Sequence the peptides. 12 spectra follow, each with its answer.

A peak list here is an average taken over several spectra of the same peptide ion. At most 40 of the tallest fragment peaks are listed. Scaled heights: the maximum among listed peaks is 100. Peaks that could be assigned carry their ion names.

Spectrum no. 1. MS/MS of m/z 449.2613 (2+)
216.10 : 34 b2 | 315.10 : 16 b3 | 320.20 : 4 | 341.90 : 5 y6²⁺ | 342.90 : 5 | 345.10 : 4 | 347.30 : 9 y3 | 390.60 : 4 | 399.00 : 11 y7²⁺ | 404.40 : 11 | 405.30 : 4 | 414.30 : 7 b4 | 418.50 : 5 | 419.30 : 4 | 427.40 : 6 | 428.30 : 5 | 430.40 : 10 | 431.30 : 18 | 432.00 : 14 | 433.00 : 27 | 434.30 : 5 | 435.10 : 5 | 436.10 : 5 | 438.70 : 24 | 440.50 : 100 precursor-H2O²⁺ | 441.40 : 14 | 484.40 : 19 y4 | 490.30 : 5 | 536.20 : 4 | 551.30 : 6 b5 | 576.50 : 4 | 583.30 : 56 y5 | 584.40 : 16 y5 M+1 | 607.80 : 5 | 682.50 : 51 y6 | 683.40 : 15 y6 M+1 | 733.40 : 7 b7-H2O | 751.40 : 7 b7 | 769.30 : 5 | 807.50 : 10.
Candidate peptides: {"TNVVHTVK": "99%"}
Mods: none

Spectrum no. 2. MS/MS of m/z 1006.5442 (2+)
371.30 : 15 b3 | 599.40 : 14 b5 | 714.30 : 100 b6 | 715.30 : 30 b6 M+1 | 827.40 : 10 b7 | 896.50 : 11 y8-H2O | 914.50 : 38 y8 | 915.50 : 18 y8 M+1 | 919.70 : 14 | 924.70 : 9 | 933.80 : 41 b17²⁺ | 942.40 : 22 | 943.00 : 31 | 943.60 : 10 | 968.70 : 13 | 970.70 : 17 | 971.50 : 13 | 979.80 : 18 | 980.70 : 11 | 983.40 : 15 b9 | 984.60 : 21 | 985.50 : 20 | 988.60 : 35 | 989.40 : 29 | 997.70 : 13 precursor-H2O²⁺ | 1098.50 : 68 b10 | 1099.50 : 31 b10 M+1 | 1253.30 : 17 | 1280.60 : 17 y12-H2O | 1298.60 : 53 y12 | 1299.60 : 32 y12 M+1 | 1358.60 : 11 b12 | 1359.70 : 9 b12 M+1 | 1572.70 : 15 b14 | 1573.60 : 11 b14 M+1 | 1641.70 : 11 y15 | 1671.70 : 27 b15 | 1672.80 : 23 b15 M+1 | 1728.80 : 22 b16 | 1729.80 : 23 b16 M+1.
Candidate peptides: {"RVDVEDLGVDFLTIVGHK": "99%"}
Mods: none

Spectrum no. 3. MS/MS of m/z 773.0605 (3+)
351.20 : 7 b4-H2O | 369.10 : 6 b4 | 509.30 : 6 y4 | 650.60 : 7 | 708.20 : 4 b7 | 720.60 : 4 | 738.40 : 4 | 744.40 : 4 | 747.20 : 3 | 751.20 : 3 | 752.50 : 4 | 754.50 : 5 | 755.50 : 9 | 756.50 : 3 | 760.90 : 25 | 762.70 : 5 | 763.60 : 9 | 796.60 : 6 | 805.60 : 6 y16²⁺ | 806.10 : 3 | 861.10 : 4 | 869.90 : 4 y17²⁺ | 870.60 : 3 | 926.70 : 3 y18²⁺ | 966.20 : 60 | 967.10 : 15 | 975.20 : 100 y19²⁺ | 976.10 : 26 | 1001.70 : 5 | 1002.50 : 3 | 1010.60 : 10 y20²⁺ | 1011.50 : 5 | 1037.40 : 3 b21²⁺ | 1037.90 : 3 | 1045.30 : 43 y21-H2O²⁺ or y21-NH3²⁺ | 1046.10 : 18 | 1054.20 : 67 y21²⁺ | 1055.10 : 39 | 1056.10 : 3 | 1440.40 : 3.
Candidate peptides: {"PISAPLEAPGSATTEDVGDHKPK": "90%"}
Mods: none

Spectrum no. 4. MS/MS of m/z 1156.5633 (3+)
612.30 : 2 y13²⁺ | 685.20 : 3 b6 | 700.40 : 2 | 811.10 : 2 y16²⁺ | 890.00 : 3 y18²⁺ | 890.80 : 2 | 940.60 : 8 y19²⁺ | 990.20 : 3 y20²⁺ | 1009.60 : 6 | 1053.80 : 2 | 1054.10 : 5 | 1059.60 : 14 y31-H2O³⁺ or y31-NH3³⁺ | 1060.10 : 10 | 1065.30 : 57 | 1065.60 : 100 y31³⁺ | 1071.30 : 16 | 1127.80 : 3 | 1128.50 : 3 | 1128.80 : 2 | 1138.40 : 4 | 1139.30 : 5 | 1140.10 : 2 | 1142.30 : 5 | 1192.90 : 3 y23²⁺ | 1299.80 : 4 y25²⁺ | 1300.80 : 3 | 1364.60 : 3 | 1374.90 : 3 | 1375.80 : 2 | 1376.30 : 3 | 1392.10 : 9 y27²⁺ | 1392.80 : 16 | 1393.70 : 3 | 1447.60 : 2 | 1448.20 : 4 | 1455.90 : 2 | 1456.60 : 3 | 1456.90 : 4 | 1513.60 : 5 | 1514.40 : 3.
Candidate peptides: {"Q[Gln->pyro-Glu]YPANQGQDVEYLVTGTHPYPPGPGVALTADTK": "90%"}
Mods: cyclisation to pyroglutamate on Q1

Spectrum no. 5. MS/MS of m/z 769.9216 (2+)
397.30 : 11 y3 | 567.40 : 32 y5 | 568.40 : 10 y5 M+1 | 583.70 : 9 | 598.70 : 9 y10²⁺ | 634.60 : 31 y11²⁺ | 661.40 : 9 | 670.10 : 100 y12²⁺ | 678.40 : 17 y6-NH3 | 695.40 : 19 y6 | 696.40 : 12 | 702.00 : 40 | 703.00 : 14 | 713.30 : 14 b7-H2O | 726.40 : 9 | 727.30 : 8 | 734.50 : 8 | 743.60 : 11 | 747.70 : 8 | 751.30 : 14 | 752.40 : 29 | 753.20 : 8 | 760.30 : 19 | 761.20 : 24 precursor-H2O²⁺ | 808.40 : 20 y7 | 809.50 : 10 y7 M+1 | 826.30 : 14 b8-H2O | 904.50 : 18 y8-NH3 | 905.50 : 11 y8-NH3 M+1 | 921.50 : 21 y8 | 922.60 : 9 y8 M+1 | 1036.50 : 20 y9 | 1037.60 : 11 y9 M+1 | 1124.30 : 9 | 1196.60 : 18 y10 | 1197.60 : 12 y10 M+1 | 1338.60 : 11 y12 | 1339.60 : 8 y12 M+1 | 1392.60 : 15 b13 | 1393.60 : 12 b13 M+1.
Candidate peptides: {"TVAAC[Carbamidomethyl]DLLQGLLHK": "99%"}
Mods: carbamidomethylation on C5

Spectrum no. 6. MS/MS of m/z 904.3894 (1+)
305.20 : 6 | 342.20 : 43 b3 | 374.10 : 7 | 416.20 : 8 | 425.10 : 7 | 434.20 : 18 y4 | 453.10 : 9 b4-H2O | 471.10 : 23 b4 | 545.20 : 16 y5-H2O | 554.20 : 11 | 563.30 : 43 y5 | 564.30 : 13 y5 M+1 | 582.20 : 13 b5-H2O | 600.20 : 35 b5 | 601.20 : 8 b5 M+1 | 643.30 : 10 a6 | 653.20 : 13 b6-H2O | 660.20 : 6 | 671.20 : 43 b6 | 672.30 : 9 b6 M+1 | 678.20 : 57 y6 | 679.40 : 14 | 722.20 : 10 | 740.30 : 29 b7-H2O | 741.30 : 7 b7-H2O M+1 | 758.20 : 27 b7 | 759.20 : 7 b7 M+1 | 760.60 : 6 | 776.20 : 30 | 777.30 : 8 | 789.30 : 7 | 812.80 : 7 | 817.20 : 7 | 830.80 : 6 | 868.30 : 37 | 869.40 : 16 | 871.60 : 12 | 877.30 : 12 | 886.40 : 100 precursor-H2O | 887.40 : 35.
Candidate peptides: {"PEDEEASK": "99%"}
Mods: none

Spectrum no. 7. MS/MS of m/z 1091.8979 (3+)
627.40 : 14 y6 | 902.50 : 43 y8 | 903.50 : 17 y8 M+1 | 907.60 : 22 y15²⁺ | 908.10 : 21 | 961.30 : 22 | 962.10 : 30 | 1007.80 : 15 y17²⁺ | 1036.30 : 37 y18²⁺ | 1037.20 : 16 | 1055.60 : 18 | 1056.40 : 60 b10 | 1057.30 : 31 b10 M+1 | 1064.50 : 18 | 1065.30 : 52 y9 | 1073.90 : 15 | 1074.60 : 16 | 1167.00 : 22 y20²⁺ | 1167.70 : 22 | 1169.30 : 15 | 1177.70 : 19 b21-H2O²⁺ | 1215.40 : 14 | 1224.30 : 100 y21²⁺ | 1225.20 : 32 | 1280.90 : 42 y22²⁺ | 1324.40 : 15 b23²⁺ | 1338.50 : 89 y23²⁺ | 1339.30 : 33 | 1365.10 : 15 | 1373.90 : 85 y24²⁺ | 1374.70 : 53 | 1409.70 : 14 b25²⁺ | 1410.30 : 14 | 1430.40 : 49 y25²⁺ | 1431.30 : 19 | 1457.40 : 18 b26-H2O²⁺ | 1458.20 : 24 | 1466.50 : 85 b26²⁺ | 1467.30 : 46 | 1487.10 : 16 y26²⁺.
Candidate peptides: {"TTVLLADINDFGTVNEIYKTYFQGNLPAR": "99%"}
Mods: none

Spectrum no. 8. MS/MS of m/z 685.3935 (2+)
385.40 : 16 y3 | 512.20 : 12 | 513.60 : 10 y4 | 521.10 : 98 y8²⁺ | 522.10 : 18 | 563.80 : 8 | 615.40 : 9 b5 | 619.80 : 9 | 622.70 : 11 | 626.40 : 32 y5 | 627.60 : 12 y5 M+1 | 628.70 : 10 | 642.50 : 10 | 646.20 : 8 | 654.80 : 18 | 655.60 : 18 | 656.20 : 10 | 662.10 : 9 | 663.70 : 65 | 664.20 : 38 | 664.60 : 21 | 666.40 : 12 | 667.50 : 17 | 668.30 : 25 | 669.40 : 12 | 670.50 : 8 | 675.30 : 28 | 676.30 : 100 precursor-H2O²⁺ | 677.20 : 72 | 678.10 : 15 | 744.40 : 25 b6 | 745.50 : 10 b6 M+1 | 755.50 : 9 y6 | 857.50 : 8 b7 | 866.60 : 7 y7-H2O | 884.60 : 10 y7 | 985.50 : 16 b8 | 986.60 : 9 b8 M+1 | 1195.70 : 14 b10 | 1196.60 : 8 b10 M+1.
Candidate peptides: {"TLDREELKPIR": "99%"}
Mods: none

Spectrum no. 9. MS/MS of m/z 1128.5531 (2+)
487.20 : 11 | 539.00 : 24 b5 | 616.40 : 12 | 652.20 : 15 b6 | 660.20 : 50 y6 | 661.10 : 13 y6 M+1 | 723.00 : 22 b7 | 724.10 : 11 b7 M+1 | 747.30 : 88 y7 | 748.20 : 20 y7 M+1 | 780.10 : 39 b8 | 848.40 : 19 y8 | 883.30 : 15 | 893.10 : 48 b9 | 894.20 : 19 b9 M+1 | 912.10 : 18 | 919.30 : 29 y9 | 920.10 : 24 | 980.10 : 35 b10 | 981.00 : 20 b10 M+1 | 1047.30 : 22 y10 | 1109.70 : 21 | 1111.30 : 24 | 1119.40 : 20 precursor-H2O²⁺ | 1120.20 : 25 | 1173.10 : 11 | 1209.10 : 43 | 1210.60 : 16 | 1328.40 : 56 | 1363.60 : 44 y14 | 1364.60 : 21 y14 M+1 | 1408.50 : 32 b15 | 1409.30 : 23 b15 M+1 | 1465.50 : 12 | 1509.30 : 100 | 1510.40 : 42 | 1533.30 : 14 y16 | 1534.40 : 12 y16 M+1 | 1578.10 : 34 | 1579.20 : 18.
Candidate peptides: {"Q[Gln->pyro-Glu]VQEAIAGISSAAQATSPTDEAK": "99%"}
Mods: cyclisation to pyroglutamate on Q1

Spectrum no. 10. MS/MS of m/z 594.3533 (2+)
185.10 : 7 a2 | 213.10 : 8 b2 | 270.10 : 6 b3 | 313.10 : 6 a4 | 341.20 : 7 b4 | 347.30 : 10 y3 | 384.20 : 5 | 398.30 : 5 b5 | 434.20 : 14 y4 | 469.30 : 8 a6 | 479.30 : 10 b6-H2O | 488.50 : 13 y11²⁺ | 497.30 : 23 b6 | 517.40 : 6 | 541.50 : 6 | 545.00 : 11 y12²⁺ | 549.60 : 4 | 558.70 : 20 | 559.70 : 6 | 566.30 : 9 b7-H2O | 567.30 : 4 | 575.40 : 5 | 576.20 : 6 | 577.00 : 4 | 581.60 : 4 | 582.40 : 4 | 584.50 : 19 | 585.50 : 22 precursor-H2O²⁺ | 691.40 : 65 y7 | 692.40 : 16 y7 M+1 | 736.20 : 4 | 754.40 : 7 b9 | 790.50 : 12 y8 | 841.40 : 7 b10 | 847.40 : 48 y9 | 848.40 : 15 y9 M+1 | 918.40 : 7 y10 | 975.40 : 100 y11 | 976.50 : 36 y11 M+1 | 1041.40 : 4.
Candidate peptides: {"VIGAGVSGLSSIK": "99%"}
Mods: none

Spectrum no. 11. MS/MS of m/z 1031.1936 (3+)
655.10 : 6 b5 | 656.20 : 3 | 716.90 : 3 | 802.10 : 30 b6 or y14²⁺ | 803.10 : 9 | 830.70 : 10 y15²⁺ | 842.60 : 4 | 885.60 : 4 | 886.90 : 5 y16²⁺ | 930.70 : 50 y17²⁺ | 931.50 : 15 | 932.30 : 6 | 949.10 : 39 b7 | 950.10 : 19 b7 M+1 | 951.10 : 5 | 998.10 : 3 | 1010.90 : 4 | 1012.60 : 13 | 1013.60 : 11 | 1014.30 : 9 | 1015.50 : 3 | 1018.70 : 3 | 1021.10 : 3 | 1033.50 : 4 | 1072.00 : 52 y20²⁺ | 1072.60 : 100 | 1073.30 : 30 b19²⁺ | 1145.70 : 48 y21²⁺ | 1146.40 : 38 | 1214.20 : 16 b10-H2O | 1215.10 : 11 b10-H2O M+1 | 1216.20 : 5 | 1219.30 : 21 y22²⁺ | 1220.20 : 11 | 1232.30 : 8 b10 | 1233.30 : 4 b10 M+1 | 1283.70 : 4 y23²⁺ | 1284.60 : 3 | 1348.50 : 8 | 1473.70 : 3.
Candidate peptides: {"Q[Gln->pyro-Glu]WVEEFFPSVSLGDPTLETLLQQFGLK": "90%"}
Mods: cyclisation to pyroglutamate on Q1

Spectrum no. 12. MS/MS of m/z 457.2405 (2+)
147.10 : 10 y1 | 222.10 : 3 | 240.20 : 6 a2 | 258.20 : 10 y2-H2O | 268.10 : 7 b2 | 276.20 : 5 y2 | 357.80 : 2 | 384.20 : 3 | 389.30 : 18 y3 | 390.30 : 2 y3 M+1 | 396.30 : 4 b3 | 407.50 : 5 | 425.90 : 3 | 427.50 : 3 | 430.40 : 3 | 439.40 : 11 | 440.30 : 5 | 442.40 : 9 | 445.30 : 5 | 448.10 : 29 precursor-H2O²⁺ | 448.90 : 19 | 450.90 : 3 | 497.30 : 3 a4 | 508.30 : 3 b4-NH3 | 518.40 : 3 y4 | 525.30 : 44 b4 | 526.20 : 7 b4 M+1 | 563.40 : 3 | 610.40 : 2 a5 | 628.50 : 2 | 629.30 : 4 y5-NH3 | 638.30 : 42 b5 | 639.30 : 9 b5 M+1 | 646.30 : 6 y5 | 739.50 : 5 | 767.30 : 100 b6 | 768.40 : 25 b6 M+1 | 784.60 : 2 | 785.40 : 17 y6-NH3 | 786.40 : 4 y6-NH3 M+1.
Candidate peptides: {"Q[Gln->pyro-Glu]RQELEK": "99%"}
Mods: cyclisation to pyroglutamate on Q1

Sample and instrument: This sample is of Rattus norvegicus origin. Acquired with CID fragmentation. Fragments were measured at unit resolution, so match them within 0.5 m/z.